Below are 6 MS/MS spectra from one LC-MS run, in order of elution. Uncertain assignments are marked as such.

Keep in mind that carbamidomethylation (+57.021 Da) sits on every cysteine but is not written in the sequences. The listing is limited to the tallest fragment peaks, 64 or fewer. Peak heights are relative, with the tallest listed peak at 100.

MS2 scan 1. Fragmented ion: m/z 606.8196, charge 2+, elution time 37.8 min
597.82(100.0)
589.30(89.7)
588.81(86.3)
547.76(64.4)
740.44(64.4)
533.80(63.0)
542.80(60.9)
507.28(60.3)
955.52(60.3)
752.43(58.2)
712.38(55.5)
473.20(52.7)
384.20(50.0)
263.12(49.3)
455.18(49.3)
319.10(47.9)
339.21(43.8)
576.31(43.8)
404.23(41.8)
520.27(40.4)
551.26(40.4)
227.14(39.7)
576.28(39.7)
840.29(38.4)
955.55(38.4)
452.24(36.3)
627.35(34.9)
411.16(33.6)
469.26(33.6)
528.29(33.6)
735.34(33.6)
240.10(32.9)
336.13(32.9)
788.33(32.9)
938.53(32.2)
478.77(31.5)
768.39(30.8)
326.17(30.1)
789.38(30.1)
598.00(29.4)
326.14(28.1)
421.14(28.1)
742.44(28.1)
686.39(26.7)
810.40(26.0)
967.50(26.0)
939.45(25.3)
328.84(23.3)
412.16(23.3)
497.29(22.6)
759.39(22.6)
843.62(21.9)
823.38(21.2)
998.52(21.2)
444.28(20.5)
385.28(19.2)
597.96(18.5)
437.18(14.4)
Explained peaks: 227.14 = y2-NH3, 240.10 = b2-H2O, 384.20 = int(VHF), 455.18 = b4-H2O, 469.26 = y8-H2O^2+, 473.20 = b4, 528.29 = y4, 597.82 = prec-H2O^2+, 627.35 = y5, 740.44 = y6, 955.52 = y8
Leading candidate: EQNTIVHFPK - strong, 90%
Molecular formula: C55H85N15O16
Calculated monoisotopic mass: 1211.6299 Da
Backbone bonds with an ion: 4 of 9
Protein: Uncharacterized protein (Fjoh_1153, A5FKT6)
Protein positions: 91-100
Stretches of unproven order: E1-Q2, N3-T4, H7-K10

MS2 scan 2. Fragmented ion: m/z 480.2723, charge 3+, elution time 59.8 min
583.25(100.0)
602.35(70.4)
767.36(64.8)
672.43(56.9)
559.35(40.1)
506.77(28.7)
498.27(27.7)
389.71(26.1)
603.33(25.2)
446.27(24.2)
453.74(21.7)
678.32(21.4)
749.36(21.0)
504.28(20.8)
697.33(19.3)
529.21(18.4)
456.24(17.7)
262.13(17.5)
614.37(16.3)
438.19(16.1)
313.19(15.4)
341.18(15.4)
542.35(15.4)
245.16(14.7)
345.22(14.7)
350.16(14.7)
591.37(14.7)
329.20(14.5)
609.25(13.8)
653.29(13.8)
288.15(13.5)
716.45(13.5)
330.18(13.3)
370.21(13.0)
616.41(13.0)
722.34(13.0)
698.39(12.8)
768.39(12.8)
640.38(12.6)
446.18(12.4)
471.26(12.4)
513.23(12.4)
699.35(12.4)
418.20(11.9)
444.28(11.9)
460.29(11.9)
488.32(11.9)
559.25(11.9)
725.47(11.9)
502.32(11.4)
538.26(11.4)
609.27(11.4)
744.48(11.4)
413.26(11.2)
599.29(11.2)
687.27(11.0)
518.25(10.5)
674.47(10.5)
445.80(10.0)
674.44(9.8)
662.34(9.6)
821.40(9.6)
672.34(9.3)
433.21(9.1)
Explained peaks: 262.13 = b3-H2O, 345.22 = y3, 446.27 = y4, 559.35 = y5, 583.25 = b6, 672.43 = y6, 678.32 = b7-H2O, 725.47 = y7-H2O, 749.36 = b8-H2O, 767.36 = b8
Leading candidate: HAASSELAIITIGR - strong, 90%
Molecular formula: C62H107N19O20
Calculated monoisotopic mass: 1437.7940 Da
Backbone bonds with an ion: 5 of 13
Protein: Beta-glucosidase (SAMN05444388_104193, A0A1M5MJ24)
Protein positions: 514-527
Stretches of unproven order: H1-E6, L7-A8, I12-R14

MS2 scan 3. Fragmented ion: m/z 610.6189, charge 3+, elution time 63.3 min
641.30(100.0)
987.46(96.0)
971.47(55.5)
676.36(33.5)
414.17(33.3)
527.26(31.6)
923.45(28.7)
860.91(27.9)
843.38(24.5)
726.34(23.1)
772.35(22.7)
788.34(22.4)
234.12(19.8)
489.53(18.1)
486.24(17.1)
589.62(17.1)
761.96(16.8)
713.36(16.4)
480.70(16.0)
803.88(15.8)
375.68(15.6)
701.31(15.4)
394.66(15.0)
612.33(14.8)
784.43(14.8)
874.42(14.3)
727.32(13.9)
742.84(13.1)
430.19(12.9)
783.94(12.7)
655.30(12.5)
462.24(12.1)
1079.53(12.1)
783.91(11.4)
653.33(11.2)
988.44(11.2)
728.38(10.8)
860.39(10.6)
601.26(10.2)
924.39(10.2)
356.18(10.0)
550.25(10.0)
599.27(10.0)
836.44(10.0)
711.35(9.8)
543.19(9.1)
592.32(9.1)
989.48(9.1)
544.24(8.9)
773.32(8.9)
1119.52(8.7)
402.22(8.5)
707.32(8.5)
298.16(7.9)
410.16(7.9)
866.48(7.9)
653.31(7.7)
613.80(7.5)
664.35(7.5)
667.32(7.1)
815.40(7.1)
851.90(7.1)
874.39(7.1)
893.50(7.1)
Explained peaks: 298.16 = b2-NH3, 356.18 = y5^2+, 402.22 = a3, 430.19 = b7^2+, 486.24 = y7^2+, 527.26 = b4, 641.30 = b5, 711.35 = y5, 788.34 = b6, 874.42 = y6, 971.47 = y7
Leading candidate: KWDPNM[+15.9949]APYIYMER - strong, 90%
Molecular formula: C83H120N20O23S2
Calculated monoisotopic mass: 1828.8277 Da
Backbone bonds with an ion: 6 of 13
Protein: Small ribosomal subunit protein uS2 (rpsB, A5FJG9)
Protein positions: 23-36
Stretches of unproven order: K1-P4, I10-R14

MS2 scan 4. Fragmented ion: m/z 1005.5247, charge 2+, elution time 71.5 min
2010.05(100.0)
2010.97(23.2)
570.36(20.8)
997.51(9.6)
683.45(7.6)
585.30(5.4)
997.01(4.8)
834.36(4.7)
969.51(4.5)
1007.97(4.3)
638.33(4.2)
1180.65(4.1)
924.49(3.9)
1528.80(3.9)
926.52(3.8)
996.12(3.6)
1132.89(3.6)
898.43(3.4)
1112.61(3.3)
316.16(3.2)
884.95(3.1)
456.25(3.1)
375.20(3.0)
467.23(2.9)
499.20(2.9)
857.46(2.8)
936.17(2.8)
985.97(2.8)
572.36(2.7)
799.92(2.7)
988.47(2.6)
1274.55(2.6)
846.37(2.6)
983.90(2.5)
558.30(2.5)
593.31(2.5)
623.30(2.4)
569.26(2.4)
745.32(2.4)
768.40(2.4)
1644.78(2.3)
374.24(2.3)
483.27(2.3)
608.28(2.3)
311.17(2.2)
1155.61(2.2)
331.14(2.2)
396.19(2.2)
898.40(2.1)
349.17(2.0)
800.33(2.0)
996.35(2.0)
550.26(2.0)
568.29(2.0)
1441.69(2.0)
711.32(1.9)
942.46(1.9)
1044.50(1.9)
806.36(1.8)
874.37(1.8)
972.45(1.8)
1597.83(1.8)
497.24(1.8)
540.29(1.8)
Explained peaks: 374.24 = y3, 396.19 = b5-NH3, 467.23 = b6-NH3, 570.36 = y5, 585.30 = b7, 638.33 = b8-H2O, 683.45 = y6, 884.95 = y16^2+, 898.43 = b10, 926.52 = y8, 997.01 = prec-NH3^2+, 997.51 = prec-NH3^2+ isotope, 1112.61 = y9, 1597.83 = y14, 2010.05 = prec
Leading candidate: GLAGNATAQNWENLPVLNK - strong, 90%
Molecular formula: C88H140N26O28
Calculated monoisotopic mass: 2009.0330 Da
Backbone bonds with an ion: 8 of 18
Protein: Coenzyme F390 synthetase-like protein (Fjoh_1040, A5FL48)
Protein positions: 58-76
Stretches of unproven order: G1-A3, G4-N5, A6-T7, A8-N10, E12-N13, P15-V16, L17-K19

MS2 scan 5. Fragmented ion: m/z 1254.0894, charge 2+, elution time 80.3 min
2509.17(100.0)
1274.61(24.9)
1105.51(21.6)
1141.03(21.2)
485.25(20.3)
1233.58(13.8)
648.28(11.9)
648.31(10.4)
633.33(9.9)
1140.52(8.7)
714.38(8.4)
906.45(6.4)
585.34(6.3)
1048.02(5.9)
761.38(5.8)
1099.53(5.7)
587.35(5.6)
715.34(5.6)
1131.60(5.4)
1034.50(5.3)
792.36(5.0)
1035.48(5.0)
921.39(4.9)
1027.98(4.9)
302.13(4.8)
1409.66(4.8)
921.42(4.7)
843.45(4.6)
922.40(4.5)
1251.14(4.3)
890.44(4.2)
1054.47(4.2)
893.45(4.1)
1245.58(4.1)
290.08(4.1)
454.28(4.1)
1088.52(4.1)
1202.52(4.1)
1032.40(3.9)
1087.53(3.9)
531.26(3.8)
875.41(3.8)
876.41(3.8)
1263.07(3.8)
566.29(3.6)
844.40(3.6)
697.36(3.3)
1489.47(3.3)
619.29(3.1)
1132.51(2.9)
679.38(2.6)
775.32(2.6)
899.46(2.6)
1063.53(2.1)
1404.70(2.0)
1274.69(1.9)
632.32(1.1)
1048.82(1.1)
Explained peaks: 566.29 = y5, 632.32 = b5, 679.38 = y6, 792.36 = b6, 899.46 = y8, 921.39 = b7, 1034.50 = b8, 1087.53 = b9-H2O, 1105.51 = b9, 1233.58 = b10, 1245.58 = prec-NH3^2+, 1274.61 = y11
Leading candidate: EIEFLCEIAQPDYGYITNFGK - strong, 90%
Molecular formula: C115H167N25O36S
Calculated monoisotopic mass: 2506.1726 Da
Backbone bonds with an ion: 9 of 20
Protein: UDP-N-acetylmuramoyl-tripeptide--D-alanyl-D-alanine ligase (murF, Q8KRM7)
Protein positions: 156-176
Stretches of unproven order: E1-L5, P11-Y13, G14-Y15, T17-K21
Likely also present: NIPLFECPQQNFEEIYYFR (2+), giving 485.25 = y3, 585.34 = b5, 648.31 = y4, 714.38 = b6, 890.44 = y6, 1099.53 = b9

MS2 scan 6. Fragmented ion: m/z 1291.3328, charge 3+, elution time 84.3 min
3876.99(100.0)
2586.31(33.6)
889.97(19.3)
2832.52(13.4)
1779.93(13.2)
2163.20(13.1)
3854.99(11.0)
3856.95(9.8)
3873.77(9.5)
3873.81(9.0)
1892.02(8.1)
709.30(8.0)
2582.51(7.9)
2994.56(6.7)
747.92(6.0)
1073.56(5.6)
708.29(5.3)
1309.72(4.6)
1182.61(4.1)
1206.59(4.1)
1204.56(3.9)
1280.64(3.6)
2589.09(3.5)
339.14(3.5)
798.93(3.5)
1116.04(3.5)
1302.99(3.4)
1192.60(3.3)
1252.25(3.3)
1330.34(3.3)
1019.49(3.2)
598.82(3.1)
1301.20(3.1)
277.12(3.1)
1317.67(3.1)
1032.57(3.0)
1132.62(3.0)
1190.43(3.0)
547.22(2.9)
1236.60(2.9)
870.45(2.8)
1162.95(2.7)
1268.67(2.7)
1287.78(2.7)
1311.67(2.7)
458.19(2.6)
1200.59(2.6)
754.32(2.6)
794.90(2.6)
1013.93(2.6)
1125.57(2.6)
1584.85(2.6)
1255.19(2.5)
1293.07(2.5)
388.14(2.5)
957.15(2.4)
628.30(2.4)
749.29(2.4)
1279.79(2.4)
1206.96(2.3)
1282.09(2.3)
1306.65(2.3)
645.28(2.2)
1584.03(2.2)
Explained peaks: 458.19 = b5, 598.82 = y10^2+, 708.29 = b7, 889.97 = y16^2+, 1309.72 = y11, 1892.02 = y17, 2163.20 = y20, 2994.56 = y28
Leading candidate: AGEEASYGLYDVNGALVTGILPSTSPLIVTDFFGNKR - weak, 60%; alternatively other - weak, 40%

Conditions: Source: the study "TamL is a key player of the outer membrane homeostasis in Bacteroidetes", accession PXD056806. The specimen is from Flavobacterium johnsoniae. Experimental condition: medium: CYE medium. Proteolysis: trypsin. Mass spectrometer: timsTOF Pro.